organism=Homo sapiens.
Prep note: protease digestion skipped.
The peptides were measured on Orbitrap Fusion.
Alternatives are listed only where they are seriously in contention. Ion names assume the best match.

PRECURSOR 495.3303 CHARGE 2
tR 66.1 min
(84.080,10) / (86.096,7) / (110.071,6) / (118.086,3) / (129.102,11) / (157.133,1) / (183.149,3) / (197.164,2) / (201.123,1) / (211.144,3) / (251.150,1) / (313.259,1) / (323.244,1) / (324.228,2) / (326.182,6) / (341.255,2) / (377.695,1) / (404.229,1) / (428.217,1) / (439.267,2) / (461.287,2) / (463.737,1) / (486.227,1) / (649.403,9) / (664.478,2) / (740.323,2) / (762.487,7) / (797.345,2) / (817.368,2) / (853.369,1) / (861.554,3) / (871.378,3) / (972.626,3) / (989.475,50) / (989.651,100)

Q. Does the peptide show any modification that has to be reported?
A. No, none to report.

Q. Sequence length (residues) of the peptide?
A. 9 residues.

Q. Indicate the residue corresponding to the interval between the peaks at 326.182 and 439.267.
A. Gap 113.085: leucine or isoleucine (L/I), residue mass 113.084.

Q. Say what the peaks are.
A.
  326.182 y3
  439.267 y4
  649.403 y6
  762.487 y7
  861.554 y8
  341.255 b3
  664.478 b6
  211.144 b2-17
  323.244 b3-18
  324.228 b3-17
  313.259 a3
  989.651 p
  84.080 Imm-K-17
  86.096 Imm-L/I
  110.071 Imm-H

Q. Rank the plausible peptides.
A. KVLPILHGL
ID confidence: high, 99%